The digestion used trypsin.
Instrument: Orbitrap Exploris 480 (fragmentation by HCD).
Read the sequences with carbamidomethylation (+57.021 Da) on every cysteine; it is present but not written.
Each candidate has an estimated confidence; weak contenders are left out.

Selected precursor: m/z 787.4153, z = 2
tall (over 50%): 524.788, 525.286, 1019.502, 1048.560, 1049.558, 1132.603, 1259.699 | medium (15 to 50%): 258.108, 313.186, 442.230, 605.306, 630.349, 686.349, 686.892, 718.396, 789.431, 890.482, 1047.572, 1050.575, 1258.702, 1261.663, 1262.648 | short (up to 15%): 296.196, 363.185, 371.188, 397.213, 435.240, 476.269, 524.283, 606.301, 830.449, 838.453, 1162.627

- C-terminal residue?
  R = arginine.

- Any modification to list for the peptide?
  None.

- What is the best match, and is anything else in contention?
  AIQELETALELMGR
Confidence: very strong, 99%
Other possibilities: none close

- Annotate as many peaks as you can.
  1019.502  y9
1132.603  y10
890.482  y8
718.396  y6
686.349  y12-H2O²⁺
789.431  y7
1261.663  y11
442.230  b4
313.186  b3
605.306  y5
363.185  y3
476.269  y4

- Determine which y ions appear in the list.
  y3, y4, y5, y6, y7, y8, y9, y10 and y11.

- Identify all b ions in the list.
  b3 and b4.

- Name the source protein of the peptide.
  AAA family ATPase (HNV28_07000, A0A7Y4MR32), residues 976 to 989; number of other genes with the same peptide: 1.